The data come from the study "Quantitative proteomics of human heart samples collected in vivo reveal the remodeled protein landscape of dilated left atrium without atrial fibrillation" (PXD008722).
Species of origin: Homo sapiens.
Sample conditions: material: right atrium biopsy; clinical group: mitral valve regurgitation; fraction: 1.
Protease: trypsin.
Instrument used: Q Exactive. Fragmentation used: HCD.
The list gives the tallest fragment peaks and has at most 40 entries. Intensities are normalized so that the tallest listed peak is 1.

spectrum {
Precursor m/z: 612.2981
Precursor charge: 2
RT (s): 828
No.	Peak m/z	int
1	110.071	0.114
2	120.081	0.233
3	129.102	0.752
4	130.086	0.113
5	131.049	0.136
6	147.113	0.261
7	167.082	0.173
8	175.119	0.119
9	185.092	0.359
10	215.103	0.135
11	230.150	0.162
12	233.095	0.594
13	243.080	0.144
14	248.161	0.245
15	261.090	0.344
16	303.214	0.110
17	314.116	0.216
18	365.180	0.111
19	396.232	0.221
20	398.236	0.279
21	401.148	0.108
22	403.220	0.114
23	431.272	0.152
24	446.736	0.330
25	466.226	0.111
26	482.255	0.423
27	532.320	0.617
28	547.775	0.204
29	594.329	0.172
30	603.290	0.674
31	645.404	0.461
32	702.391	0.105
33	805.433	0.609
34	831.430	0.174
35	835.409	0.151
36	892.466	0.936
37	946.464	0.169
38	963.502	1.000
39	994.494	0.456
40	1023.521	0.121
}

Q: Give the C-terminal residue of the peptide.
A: Lysine (K).

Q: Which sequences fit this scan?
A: {"EMASC[Carbamidomethyl]ITQRK": 0.99}

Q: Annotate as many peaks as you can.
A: 129.102 y1-H2O | 130.086 y1-NH3 | 147.113 y1 | 233.095 a2 | 243.080 b2-H2O | 261.090 b2 | 303.214 y2 | 314.116 b3-H2O | 401.148 b4-H2O | 403.220 y6++ | 431.272 y3 | 446.736 y7++ | 482.255 y8++ | 532.320 y4 | 547.775 y9++ | 603.290 parent-H2O++ | 645.404 y5 | 805.433 y6 | 892.466 y7 | 963.502 y8